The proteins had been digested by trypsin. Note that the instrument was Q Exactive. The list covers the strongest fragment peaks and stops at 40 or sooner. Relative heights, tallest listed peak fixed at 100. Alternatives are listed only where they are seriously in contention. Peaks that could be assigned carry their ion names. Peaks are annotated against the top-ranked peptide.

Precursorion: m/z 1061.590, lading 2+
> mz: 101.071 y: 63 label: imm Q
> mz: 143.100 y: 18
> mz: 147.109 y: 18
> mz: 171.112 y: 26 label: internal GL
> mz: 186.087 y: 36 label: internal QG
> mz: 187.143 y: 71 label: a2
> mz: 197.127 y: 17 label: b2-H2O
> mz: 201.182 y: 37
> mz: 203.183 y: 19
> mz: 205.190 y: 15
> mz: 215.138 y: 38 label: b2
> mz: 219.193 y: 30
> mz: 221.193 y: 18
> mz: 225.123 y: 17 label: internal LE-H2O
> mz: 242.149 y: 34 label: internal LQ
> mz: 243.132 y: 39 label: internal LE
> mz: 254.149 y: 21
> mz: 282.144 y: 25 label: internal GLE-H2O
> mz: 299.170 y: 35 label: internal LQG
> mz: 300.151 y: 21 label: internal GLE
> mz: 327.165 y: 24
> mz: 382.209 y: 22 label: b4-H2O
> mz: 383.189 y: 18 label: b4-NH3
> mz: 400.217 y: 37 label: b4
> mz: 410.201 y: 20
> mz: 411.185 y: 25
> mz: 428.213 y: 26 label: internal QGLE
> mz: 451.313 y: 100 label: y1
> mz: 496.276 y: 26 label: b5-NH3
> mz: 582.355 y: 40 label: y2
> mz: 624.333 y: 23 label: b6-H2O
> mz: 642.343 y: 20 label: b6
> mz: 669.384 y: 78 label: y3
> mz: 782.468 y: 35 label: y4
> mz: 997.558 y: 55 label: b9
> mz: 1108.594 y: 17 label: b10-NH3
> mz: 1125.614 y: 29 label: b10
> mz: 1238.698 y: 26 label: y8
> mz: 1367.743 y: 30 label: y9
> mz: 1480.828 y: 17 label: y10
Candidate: TLQGLEIELQSQLSMK[iTRAQ8plex] (95%)
Intensity explained: 81%; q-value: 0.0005; Residues the ladder does not order: T1-L2, Q3-G4, L5-E6, S11-Q12